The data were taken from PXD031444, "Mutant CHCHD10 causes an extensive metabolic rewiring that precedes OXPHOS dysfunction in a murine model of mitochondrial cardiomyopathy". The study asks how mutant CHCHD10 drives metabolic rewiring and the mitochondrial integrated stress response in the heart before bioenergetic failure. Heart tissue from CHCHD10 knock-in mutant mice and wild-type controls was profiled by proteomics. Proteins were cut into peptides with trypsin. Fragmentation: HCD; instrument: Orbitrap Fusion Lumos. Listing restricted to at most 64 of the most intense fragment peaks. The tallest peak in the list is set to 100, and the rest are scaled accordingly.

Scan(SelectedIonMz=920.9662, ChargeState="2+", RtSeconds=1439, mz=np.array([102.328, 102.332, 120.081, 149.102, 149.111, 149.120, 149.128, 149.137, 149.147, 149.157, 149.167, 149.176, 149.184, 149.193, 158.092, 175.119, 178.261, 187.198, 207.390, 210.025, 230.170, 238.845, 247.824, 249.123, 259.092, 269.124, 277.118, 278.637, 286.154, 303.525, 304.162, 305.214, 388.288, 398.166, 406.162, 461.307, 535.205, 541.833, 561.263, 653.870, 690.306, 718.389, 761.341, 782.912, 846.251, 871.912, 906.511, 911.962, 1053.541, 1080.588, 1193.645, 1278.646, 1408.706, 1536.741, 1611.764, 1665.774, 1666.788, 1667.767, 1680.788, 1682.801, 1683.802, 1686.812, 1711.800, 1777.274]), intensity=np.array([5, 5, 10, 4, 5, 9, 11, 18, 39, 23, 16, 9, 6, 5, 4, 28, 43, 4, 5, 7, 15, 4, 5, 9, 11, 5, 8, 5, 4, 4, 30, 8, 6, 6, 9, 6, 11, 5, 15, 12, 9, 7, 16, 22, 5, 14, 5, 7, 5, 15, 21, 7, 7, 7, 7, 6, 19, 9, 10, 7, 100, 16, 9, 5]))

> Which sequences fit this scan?
FEEEIK[+304.2071]AEQEER
Certainty: near certain

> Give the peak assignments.
y2 at 304.162, y1 at 175.119, y10++ at 782.912, y7 at 1193.645, y6 at 761.341, b6 at 1080.588, y4 at 561.263, y8++ at 653.870, b4 at 535.205, imm(F) at 120.081, a2 at 249.123, y5 at 690.306, b3 at 406.162, cleaved tag at 305.214, b2 at 277.118, parent-H2O++ at 911.962, y9++ at 718.389, y2-H2O at 286.154, y1-NH3 at 158.092

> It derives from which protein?
EF-hand domain-containing protein D2 (Efhd2, Q9D8Y0), residues 207 to 218.

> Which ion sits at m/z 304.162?
That's y2 at m/z 304.162, in other words the last 2 residues (ER), charge 1+.